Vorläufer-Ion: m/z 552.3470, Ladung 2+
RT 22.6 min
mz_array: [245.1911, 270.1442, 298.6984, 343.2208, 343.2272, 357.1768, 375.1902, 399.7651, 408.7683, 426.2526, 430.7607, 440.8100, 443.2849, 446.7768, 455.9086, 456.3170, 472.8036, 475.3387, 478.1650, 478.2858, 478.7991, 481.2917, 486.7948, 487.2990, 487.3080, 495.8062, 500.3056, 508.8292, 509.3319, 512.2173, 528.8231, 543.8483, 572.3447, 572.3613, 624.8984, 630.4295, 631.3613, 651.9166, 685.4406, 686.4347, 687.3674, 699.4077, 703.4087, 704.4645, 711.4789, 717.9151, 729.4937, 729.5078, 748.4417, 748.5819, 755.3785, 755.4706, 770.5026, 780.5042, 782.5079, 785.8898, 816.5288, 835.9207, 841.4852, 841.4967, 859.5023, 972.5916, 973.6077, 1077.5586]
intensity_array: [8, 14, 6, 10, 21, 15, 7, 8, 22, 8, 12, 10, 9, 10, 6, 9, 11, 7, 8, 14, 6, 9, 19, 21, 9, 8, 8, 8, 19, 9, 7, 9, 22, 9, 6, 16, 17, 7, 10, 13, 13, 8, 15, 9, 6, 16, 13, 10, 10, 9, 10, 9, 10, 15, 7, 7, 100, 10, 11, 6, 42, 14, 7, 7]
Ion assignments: 630.4295: y5, 729.4937: y6 +V, 816.5288: y7 +S, 408.7683: y7 2+, 508.8292: y9 2+ +SL, 375.1902: b4, 859.5023: b8, 972.5916: b9 +L, 486.7948: b9 2+, 456.3170: y4-H2O, 711.4789: y6-H2O, 399.7651: y7-H2O 2+, 500.3056: y9-NH3 2+, 270.1442: b3-H2O, 357.1768: b4-H2O, 841.4852: b8-H2O, 478.2858: b9-NH3 2+, 487.2990: b9 2+ isotope
Peptide: SSLSVRTKLL
Conf.: very high, 99%
Next best: none in contention
Chemical formula: C48H90N14O15 | Theoretical neutral mass: 1102.6710 Da | Error: +7.6 ppm | Intensity explained: 43% | Backbone bonds with an ion: 6 of 9 | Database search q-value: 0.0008 | Taxon: Mus musculus | Order not shown by the fragments: S2-L3, R6-K8

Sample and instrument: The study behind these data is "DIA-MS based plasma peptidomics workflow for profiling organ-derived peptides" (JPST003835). Sample organism: Mus musculus. Sample details: material: liver; extract: endogenous peptide extract. No digest: the peptides were measured without adding a protease. Instrument of acquisition: timsTOF HT.